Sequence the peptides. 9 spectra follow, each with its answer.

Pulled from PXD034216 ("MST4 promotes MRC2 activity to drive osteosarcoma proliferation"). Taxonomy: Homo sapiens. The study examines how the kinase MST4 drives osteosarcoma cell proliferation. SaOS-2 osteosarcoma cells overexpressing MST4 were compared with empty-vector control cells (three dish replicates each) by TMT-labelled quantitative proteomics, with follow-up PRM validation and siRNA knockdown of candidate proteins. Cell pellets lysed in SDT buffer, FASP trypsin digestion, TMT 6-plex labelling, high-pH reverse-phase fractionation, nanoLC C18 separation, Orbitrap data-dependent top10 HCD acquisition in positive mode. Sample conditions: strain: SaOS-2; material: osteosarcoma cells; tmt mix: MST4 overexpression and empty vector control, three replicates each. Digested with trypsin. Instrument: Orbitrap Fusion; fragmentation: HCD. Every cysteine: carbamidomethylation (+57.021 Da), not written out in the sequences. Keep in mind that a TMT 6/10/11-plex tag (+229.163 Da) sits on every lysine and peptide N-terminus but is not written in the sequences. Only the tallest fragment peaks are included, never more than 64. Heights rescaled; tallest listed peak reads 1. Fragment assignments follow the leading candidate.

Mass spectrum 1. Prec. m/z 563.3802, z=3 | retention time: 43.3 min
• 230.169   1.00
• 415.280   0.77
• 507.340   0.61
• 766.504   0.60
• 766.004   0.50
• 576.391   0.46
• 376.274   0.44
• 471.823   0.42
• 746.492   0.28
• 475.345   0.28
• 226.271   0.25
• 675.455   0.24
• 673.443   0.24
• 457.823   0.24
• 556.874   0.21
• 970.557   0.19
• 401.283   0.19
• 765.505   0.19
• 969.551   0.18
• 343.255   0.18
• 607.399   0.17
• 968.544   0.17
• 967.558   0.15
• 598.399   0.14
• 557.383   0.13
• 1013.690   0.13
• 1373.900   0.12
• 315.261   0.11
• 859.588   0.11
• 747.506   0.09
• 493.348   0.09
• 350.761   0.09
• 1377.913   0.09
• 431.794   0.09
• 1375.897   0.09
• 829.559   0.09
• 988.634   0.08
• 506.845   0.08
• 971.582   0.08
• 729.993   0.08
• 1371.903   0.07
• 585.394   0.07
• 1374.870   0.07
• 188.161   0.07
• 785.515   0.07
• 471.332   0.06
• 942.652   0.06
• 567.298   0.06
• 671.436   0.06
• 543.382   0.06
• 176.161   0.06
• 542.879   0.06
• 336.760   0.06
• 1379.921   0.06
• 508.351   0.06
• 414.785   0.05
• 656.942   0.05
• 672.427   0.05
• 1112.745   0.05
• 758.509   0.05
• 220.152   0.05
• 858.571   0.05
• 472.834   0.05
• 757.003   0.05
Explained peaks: {"y1 +K": 376.274, "y2 +V": 475.345, "y3 +T": 576.391, "y4 +V": 675.455, "y5 +A": 746.492, "y6 +I": 859.588, "y7 +E": 988.634, "y8^2+ +K": 673.443, "b1 +I": 343.255, "b2^2+ +K": 350.761, "b3 +E": 829.559, "b3^2+": 415.280, "b4 +I": 942.652, "b4^2+": 471.823, "b5 +A": 1013.690, "b5^2+": 507.340, "b6 +V": 1112.745, "b6^2+": 556.874, "b7^2+ +T": 607.399, "b8^2+ +V": 656.942, "y7-17": 971.582, "b7-18^2+": 598.399, "a1": 315.261, "precursor-18^3+": 557.383, "intact tag": 230.169}
Peptide call: IKEIAVTVK
Estimated probability: 99%
Taxon: Homo sapiens

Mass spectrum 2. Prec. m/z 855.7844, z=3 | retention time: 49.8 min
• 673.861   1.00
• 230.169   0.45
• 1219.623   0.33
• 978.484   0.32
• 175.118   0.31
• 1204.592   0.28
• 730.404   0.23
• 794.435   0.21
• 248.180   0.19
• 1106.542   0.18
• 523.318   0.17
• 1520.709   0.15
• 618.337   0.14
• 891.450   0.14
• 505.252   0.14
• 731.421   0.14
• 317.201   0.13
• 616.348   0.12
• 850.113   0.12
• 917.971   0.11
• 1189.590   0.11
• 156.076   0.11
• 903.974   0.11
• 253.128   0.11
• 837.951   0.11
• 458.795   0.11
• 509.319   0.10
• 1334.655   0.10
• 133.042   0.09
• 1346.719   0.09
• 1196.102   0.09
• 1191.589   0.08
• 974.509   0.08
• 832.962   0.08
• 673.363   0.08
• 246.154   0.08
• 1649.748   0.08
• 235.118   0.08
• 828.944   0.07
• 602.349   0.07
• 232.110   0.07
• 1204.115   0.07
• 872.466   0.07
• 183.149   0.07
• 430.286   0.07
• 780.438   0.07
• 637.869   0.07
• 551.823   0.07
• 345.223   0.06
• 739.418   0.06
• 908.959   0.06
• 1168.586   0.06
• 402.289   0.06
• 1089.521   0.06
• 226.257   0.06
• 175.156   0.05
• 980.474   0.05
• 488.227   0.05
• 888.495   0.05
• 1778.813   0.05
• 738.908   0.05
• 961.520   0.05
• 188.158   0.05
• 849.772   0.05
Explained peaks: {"y1 +R": 175.118, "y2 +A": 246.154, "y3 +V": 345.223, "y4 +C": 505.252, "y4^2+": 253.128, "y5 +I": 618.337, "y6 +L": 731.421, "y7 +C": 891.450, "y8 +S": 978.484, "y9 +Q": 1106.542, "y10 +L": 1219.623, "y11 +D": 1334.655, "y13 +GE": 1520.709, "y14 +E": 1649.748, "y15 +E": 1778.813, "b1 +S": 317.201, "b2 +I": 430.286, "b4^2+ +KE": 458.795, "b5^2+ +E": 523.318, "b6^2+ +G": 551.823, "b7^2+ +E": 616.348, "b8 +D": 1346.719, "b8^2+": 673.861, "b9^2+ +L": 730.404, "b10^2+ +Q": 794.435, "b11^2+ +S": 837.951, "b12^2+ +C": 917.971, "b13^2+ +L": 974.509, "b17^2+": 1196.102, "y4-17": 488.227, "y9-17": 1089.521, "b11-18^2+": 828.944, "b12-18^2+": 908.959, "a2": 402.289, "precursor-18^3+": 849.772, "precursor-17^3+": 850.113, "imm. C(cam)": 133.042, "intact tag": 230.169}
Peptide call: SIKEEGEDLQSCLICVAR
Estimated probability: 99%
Taxon: Homo sapiens

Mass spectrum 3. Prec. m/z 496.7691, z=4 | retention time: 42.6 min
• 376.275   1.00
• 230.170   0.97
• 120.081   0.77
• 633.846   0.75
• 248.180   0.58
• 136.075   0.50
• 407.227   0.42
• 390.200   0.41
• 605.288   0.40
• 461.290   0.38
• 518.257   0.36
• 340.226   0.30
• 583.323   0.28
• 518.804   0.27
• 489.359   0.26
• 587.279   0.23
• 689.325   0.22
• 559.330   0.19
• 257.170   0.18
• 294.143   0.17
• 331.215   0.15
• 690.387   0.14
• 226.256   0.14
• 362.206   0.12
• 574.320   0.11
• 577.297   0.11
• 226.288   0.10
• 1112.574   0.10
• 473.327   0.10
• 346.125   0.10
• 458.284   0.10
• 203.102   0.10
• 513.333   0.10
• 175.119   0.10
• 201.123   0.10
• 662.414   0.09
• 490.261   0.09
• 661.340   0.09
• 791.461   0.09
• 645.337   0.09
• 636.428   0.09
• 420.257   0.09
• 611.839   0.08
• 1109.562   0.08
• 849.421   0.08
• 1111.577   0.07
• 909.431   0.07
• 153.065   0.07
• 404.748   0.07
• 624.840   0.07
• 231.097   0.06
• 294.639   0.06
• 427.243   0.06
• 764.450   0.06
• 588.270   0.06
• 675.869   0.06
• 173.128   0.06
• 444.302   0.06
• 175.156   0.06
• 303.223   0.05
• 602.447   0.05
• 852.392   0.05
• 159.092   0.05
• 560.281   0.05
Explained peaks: {"y1 +K": 376.275, "y3^2+ +FR": 340.226, "y4^2+ +E": 404.748, "y5^2+ +L": 461.290, "y6^2+ +D": 518.804, "y7^2+ +E": 583.323, "y8^2+ +T": 633.846, "y9^2+ +L": 690.387, "b1 +C": 390.200, "b2 +Q": 518.257, "b3 +S": 605.288, "y3-17": 662.414, "y4-17": 791.461, "y7-18^2+": 574.320, "y8-18^2+": 624.840, "b3-18": 587.279, "b3-17": 588.270, "a1": 362.206, "a2": 490.261, "a3": 577.297, "SL-28 internal": 173.128, "SL internal": 201.123, "TE-28 internal": 203.102, "TE internal": 231.097, "TED internal": 346.125, "imm. F": 120.081, "intact tag": 230.170}
Peptide call: CQSLTEDLEFRK
Estimated probability: 99%
Taxon: Homo sapiens

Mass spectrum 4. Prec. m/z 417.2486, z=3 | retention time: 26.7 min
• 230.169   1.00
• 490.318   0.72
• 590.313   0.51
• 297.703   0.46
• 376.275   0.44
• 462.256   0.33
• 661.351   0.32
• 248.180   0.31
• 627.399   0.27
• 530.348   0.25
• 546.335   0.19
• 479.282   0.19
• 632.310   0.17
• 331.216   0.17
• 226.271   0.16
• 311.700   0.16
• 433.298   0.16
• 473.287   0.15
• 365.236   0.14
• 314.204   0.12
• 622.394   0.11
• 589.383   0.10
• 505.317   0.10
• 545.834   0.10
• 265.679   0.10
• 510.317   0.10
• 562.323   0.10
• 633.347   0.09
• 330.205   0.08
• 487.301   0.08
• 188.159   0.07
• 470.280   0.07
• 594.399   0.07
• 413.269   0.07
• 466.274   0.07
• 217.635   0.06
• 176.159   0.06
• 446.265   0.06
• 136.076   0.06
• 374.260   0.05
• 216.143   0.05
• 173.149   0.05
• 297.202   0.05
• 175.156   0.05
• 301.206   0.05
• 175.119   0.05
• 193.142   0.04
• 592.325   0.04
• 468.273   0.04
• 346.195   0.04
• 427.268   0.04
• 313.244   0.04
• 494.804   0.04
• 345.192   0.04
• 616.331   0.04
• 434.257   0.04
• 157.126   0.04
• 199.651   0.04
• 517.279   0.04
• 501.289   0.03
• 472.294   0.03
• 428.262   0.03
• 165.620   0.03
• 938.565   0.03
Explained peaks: {"y1 +K": 376.275, "y2 +N": 490.318, "y3 +V": 589.383, "b1 +T": 331.216, "b2 +M": 462.256, "b3 +Q": 590.313, "b4 +A": 661.351, "y2-17": 473.287, "a2": 434.257, "a3": 562.323, "intact tag": 230.169}
Peptide call: TMQAVNK
Estimated probability: 99%
Taxon: Homo sapiens

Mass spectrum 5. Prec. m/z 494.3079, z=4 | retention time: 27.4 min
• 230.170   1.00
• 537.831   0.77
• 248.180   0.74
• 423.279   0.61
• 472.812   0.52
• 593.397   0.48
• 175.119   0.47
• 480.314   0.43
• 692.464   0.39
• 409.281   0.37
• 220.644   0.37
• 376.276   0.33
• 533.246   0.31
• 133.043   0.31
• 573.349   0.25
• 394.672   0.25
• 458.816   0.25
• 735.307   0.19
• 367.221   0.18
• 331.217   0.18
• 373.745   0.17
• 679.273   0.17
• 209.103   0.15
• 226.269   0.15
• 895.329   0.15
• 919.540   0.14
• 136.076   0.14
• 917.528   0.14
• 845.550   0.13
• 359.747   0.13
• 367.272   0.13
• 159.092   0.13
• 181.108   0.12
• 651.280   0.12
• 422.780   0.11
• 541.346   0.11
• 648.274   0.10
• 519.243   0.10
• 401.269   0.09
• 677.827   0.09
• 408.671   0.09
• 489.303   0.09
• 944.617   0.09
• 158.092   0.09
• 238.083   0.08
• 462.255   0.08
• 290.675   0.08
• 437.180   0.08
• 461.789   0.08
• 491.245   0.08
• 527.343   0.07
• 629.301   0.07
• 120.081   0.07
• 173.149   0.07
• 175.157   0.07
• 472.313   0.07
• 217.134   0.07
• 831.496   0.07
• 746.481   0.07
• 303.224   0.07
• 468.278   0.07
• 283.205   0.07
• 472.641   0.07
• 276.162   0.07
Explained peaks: {"y1 +K": 376.276, "y2^2+ +K": 367.272, "y4^2+ +ED": 489.303, "y5^2+ +P": 537.831, "y6^2+ +A": 573.349, "b2 +HL": 480.314, "b3 +L": 593.397, "b4 +V": 692.464, "intact tag": 230.170}
Peptide call: HLLVHAPEDKK
Estimated probability: 99%
Taxon: Homo sapiens

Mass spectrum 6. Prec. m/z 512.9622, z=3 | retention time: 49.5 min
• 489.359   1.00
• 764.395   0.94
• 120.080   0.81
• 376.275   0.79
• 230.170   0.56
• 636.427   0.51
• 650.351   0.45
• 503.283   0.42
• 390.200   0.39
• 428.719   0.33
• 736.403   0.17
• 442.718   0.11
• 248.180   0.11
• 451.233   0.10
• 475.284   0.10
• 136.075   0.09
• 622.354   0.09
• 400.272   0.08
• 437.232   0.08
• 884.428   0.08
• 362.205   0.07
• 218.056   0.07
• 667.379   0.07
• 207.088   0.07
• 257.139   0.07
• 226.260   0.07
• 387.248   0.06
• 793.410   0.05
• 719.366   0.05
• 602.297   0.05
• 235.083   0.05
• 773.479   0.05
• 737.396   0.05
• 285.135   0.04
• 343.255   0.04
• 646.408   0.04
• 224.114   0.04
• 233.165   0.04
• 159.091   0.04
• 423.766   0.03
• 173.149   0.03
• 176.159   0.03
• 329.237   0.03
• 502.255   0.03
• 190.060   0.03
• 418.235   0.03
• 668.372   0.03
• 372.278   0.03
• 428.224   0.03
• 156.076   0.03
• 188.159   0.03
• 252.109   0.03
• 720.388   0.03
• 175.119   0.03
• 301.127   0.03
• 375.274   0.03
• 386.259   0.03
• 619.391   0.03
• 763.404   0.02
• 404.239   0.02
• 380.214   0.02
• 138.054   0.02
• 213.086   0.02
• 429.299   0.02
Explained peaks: {"y1 +K": 376.275, "y2 +L": 489.359, "y3 +F": 636.427, "y4 +H": 773.479, "y4^2+": 387.248, "b1 +C": 390.200, "b2 +L": 503.283, "b3 +F": 650.351, "b4 +N": 764.395, "b5^2+ +H": 451.233, "b5-17": 884.428, "b5-17^2+": 442.718, "a1": 362.205, "a2": 475.284, "a3": 622.354, "a4": 736.403, "NH-28 internal": 224.114, "NH internal": 252.109, "HF-28 internal": 257.139, "HF internal": 285.135, "imm. F": 120.080, "intact tag": 230.170}
Peptide call: CLFNHFLK
Estimated probability: 99%
Taxon: Homo sapiens

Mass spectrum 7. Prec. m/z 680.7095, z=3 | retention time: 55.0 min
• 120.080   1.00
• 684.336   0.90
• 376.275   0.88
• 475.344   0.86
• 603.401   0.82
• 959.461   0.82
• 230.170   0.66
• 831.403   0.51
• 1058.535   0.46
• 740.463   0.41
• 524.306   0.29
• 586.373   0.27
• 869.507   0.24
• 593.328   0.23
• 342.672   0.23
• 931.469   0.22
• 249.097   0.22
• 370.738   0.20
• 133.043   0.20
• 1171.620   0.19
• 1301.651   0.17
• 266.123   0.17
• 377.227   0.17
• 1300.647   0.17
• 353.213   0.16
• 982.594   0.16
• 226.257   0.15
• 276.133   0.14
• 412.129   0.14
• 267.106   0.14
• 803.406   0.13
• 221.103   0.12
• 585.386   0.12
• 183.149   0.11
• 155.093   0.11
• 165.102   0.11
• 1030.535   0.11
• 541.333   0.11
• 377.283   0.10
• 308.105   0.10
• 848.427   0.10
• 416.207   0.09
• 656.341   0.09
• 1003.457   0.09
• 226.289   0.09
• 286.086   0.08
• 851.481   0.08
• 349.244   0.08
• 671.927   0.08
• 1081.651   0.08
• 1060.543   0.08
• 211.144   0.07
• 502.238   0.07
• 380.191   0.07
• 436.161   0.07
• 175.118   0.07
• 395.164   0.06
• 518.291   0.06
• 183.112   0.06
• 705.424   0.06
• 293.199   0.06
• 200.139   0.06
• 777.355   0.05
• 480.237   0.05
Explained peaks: {"y1 +K": 376.275, "y2 +V": 475.344, "y3 +Q": 603.401, "y4 +H": 740.463, "y4^2+": 370.738, "y5 +E": 869.507, "y6 +L": 982.594, "y7 +V": 1081.651, "y7^2+": 541.333, "b2 +FF": 524.306, "b3 +C": 684.336, "b4 +F": 831.403, "b5 +Q": 959.461, "b6 +V": 1058.535, "b7 +L": 1171.620, "b8 +E": 1300.647, "y3-17": 586.373, "y5-18": 851.481, "a1": 349.244, "a3": 656.341, "a4": 803.406, "a5": 931.469, "a6": 1030.535, "HQ internal": 266.123, "FQ internal": 276.133, "FC internal": 308.105, "LEH internal": 380.191, "EHQ internal": 395.164, "CFQ internal": 436.161, "imm. F": 120.080, "imm. C(cam)": 133.043, "intact tag": 230.170, "b8 isotope": 1301.651}
Peptide call: FFCFQVLEHQVK
Estimated probability: 99%
Taxon: Homo sapiens

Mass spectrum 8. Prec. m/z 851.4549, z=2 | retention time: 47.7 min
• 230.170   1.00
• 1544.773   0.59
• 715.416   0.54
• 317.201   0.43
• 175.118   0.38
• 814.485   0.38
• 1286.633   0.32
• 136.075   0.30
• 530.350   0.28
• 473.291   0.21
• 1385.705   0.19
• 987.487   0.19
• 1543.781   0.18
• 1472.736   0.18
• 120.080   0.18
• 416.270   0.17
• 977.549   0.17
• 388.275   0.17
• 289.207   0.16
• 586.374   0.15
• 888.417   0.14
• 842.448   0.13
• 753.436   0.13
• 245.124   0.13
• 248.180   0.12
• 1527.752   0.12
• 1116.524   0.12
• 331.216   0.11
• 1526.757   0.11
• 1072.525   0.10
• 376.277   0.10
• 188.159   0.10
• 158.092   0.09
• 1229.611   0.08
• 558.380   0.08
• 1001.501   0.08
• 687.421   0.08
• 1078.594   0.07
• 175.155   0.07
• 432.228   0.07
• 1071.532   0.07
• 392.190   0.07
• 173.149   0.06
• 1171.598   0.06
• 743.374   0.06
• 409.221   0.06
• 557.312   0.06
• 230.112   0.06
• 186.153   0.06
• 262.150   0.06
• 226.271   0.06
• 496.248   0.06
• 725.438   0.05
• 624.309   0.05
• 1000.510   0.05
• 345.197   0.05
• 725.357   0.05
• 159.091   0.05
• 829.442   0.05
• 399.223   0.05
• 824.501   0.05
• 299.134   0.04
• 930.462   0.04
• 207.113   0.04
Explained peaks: {"y1 +R": 175.118, "y2 +S": 262.150, "y3 +F": 409.221, "y4 +S": 496.248, "y5 +Q": 624.309, "y6 +T": 725.357, "y7 +Y": 888.417, "y8 +V": 987.487, "y9 +E": 1116.524, "y10 +L": 1229.611, "y11 +G": 1286.633, "y12 +V": 1385.705, "b1 +S": 317.201, "b2 +V": 416.270, "b3 +G": 473.291, "b4 +L": 586.374, "b5 +E": 715.416, "b6 +V": 814.485, "b7 +Y": 977.549, "b8 +T": 1078.594, "y1-17": 158.092, "y2-17": 245.124, "y3-17": 392.190, "a1": 289.207, "a2": 388.275, "a4": 558.380, "a5": 687.421, "precursor-18^2+": 842.448, "TQ internal": 230.112, "VGLE internal": 399.223, "imm. F": 120.080, "imm. Y": 136.075, "intact tag": 230.170}
Peptide call: SVGLEVYTQSFSR
Estimated probability: 99%
Taxon: Homo sapiens

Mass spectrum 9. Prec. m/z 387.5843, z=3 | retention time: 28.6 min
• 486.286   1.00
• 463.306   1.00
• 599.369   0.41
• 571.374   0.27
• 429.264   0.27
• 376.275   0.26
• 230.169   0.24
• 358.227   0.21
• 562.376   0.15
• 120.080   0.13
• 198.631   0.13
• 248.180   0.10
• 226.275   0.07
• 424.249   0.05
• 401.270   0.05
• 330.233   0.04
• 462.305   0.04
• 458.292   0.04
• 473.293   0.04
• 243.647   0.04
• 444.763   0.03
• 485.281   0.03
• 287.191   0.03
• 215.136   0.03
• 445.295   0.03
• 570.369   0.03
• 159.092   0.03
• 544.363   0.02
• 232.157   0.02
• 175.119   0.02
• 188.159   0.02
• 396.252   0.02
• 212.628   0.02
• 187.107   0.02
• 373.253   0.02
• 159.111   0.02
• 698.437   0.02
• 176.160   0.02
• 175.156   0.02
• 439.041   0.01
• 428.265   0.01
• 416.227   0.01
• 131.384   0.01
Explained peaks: {"y1 +K": 376.275, "y2 +S": 463.306, "y2^2+": 232.157, "y3 +V": 562.376, "b1 +Q": 358.227, "b2 +A": 429.264, "b3 +G": 486.286, "b4 +L": 599.369, "b5 +V": 698.437, "y2-18": 445.295, "y3-18": 544.363, "a1": 330.233, "a2": 401.270, "a3": 458.292, "a4": 571.374, "VS-28 internal": 159.111, "VS internal": 187.107, "intact tag": 230.169}
Peptide call: QAGLVSK
Estimated probability: 99%
Taxon: Homo sapiens